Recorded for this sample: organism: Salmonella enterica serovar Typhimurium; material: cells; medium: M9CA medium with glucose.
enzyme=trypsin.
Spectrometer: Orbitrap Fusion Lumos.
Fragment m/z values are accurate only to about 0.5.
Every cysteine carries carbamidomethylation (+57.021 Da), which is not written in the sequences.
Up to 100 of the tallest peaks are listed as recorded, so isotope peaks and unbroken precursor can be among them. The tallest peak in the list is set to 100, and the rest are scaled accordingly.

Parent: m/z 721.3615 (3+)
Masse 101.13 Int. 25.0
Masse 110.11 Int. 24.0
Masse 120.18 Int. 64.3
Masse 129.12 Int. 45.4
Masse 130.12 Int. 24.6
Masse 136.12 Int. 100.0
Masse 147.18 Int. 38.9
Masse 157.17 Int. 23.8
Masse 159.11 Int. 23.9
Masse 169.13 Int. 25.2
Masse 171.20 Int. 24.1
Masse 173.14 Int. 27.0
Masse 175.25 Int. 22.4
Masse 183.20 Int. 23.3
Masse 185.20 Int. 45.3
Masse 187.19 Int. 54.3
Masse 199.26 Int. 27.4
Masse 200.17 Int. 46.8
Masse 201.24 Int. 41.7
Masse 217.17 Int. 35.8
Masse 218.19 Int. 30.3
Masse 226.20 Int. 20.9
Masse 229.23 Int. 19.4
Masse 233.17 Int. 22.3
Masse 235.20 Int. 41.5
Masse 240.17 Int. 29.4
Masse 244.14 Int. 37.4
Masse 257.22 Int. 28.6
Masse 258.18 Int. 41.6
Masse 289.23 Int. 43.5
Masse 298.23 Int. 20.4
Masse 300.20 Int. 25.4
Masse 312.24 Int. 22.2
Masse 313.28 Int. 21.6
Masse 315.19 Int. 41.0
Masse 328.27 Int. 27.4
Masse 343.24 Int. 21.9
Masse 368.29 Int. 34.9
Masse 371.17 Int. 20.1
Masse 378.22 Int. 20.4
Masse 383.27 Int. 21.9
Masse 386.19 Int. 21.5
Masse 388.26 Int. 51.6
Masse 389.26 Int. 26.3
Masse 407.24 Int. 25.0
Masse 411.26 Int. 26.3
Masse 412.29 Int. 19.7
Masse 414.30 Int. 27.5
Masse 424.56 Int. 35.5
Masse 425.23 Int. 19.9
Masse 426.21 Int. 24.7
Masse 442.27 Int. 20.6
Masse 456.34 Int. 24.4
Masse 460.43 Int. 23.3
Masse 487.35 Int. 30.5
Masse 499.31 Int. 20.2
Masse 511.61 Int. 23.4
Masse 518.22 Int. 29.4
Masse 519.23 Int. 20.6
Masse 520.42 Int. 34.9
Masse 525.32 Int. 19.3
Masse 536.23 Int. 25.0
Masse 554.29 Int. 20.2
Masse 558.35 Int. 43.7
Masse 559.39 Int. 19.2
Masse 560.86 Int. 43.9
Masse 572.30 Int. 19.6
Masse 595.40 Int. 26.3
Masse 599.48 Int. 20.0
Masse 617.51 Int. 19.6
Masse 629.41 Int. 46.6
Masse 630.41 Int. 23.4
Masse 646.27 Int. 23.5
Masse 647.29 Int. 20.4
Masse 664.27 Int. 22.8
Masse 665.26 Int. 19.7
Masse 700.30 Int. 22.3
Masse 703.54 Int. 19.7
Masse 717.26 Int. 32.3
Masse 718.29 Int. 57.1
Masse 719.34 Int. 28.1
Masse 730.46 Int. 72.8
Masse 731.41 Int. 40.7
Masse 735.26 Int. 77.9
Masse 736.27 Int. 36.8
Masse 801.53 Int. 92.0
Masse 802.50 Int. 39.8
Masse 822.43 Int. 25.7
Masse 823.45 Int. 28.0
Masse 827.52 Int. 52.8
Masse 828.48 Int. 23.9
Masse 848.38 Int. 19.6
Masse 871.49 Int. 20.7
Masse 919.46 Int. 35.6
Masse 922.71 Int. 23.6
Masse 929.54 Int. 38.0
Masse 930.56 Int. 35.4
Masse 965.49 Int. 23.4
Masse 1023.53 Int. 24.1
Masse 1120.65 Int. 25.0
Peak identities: 136.12 (imm Y) | 801.53 (y9) | 735.26 (b6) | 730.46 (y8) | 718.29 (b6-NH3) | 388.26 (y4) | 200.17 (y2-H2O) | 629.41 (y7) | 129.12 (y1-H2O) | 558.35 (y6) | 289.23 (y3) | 258.18 (b2) | 315.19 (y7 2+) | 731.41 (y8 isotope) | 802.50 (y9 isotope) | 147.18 (y1) | 929.54 (y10) | 244.14 (y5 2+) | 736.27 (b6 isotope) | 919.46 (b8) | 717.26 (b6-H2O or b13 2+) | 487.35 (y5) | 218.19 (y2) | 518.22 (b4-H2O) | 719.34 (b6-NH3 isotope) | 536.23 (b4) | 101.13 (a1) | 646.27 (b5-H2O) | 630.41 (y7 isotope) | 664.27 (b5) | 871.49 (y18 2+) | 617.51 (b11 2+) | 848.38 (b7) | 559.39 (y6 isotope)
Best hit: QEYDQALADAQQATAAVVAAK
Match confidence: 99%
Modifications: none | Formula: C92H148N26O34 | Calculated monoisotopic mass: 2161.0651 Da | Precursor mass error: -1.1 ppm | Measured neutral mass: 2161.063 Da